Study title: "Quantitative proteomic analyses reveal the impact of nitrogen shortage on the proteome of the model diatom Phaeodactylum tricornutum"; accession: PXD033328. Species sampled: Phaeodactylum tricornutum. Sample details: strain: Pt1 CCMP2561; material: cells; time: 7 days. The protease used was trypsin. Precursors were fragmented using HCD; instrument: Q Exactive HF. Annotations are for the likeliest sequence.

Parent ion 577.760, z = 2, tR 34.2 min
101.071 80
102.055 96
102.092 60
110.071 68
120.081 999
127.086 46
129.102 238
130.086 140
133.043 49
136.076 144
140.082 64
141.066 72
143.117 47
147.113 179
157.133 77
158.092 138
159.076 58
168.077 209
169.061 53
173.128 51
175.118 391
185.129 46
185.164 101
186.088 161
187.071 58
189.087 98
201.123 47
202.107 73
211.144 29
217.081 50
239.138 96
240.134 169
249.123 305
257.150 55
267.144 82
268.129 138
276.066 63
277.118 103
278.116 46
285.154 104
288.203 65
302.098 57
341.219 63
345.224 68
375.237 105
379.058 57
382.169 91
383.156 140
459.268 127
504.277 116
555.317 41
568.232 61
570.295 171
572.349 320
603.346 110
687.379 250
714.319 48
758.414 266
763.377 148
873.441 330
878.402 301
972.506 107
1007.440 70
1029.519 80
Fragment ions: 102.055 E immonium, 120.081 F immonium, 133.043 C(cam) immonium, 158.092 y1-NH3, 175.118 y1, 249.123 a2, 277.118 b2, 288.203 y2, 375.237 y3, 504.277 y4, 603.346 y5, 763.377 y6, 878.402 y7, 1007.440 y8
Putative peptide: FEDC[Carbamidomethyl]VESLR [near certain, 99%]
Modified residues: carbamidomethylation on C4
Monoisotopic mass: 1153.5074 Da
Intensity explained: 36%
Measured neutral mass: 1153.505 Da
Residues the ladder does not order: none